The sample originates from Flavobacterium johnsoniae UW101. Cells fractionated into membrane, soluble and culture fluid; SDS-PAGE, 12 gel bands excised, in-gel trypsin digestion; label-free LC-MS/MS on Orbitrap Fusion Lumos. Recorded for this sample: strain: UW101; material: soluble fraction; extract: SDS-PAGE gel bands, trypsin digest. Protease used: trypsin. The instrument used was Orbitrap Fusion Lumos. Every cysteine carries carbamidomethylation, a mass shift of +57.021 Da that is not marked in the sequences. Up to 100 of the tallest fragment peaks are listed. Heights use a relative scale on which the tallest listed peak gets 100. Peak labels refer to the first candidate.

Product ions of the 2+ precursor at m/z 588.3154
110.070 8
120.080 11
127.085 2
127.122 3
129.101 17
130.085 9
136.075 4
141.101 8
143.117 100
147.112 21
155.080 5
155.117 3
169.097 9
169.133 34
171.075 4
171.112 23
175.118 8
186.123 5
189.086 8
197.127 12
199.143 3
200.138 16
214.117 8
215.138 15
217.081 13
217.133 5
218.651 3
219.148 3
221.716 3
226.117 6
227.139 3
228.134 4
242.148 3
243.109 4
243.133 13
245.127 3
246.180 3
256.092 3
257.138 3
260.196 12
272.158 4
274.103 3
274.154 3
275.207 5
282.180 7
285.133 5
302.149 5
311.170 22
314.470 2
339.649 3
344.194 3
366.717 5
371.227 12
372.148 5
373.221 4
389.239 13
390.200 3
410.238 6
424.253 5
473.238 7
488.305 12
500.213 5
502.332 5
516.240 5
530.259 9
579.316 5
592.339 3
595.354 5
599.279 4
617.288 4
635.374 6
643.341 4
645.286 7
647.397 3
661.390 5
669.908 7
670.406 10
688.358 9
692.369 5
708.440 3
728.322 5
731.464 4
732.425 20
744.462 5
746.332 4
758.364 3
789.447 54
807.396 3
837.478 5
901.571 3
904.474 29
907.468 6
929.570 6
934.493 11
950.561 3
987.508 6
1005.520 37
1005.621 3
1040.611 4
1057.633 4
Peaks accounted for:
143.117: a2
789.447: y7
1005.520: y9
904.474: y8
171.112: b2
147.112: y1
732.425: y6
129.101: y1-H2O
215.138: IT internal
389.239: y3
217.081: TD internal
243.133: EI internal
371.227: y3-H2O
260.196: y2
197.127: IT-H2O internal
488.305: y4
120.080: imm. F
130.085: y1-NH3
189.086: TD-CO internal
473.238: PFVE internal
635.374: y5
987.508: y9-H2O
366.717: y6++
217.133: PF-CO internal
155.080: GP internal
302.149: GPF internal
579.316: p-H2O++
272.158: b3
245.127: PF internal
344.194: PFV internal
256.092: TDG-H2O internal
274.103: TDG internal
127.085: GP-CO internal
Peptide call: GITDGPFVEIK
Reliability: secure
Other contenders: n/a
Modifications: none; Monoisotopic mass: 1174.6234 Da; Precursor error: -6.1 ppm; Intensity explained: 56%; Bonds covered: 9 of 10; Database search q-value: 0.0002; Source protein: DGPFAETKE family protein (Fjoh_0273, A5FNB4); Location: 63-73; Species: Flavobacterium johnsoniae; Neutral mass: 1174.616 Da; Residues the ladder does not order: G1-I2